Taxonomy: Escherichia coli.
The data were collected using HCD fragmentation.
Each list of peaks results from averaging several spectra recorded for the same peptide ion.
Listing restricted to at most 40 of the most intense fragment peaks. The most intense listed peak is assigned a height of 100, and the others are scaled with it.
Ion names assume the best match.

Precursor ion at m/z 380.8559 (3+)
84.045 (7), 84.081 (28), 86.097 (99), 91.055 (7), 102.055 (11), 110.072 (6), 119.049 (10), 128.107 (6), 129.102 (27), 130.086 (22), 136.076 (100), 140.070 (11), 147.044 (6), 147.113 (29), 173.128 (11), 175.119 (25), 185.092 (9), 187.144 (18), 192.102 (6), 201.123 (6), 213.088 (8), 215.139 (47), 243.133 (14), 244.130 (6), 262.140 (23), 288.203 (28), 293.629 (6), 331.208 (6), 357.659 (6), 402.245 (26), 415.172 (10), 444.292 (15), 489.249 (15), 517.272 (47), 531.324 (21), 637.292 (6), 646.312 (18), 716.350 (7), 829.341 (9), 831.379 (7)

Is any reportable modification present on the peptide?
Modifications to report: none.

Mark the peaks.
147.11 = y1, 262.14 = y2, 489.25 = y8++, 637.29 = b5, 129.10 = y1-H2O, 130.09 = y1-NH3, 244.13 = y2-H2O, 84.05 = Imm-E-H2O, 84.08 = Imm-K-NH3, 86.10 = Imm-L/I, 102.06 = Imm-E, 136.08 = Imm-Y

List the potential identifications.
YTRDTLEDK (prob. 99%)

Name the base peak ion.
The ion Imm-Y accounts for m/z 136.076: the immonium ion of tyrosine.

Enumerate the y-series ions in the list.
y1, y2 and y8.

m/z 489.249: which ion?
m/z 489.249 corresponds to y8++, i.e. the last 8 residues (TRDTLEDK), charge 2+.